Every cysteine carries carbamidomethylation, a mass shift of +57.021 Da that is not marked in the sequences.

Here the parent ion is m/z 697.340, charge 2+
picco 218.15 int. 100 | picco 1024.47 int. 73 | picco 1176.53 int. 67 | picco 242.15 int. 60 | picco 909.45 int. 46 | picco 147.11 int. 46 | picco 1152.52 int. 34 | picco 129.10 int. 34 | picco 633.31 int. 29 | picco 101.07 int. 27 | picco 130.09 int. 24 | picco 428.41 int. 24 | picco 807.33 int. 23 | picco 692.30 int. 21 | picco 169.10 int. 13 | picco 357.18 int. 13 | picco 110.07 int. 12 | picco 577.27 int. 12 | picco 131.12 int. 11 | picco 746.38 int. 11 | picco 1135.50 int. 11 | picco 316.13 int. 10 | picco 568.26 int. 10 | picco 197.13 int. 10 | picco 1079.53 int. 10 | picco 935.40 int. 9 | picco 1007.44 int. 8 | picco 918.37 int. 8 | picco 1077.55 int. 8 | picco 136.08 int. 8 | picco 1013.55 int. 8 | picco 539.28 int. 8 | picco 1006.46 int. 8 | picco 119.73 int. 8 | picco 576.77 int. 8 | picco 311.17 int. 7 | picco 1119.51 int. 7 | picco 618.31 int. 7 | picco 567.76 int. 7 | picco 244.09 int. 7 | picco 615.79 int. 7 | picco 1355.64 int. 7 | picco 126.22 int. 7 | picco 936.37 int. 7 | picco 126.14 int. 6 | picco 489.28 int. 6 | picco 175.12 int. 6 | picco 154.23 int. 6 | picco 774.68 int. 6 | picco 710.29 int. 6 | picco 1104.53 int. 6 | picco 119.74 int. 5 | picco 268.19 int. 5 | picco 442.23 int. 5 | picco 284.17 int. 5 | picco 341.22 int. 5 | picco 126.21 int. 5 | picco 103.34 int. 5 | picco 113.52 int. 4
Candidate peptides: {"GALQDYQERN[Deamidated]AK": "near certain"}
Modified residues: deamidation on N10; Explained intensity: 66%; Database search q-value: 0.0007; Measured neutral mass: 1392.665 Da; Residues the ladder does not order: G1-A2, Q7-E8, R9-N10
Interpreted peaks: 101.07 = a2; 129.10 = y1-H2O; 130.09 = y1-NH3; 136.08 = immonium Y; 147.11 = y1; 218.15 = y2; 242.15 = b3; 244.09 = internal QD; 357.18 = internal LQD; 489.28 = y4; 567.76 = y9-H2O++; 568.26 = y9-NH3++; 576.77 = y9++; 633.31 = y10++; 746.38 = y6; 909.45 = y7; 1006.46 = y8-H2O; 1007.44 = y8-NH3; 1024.47 = y8; 1135.50 = y9-NH3; 1152.52 = y9; 1176.53 = b10

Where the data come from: Organism: Drosophila melanogaster. Conditions of this sample: material: flight muscle. Peptides were generated by digestion with trypsin. Fragmentation: HCD; instrument: Q Exactive HF.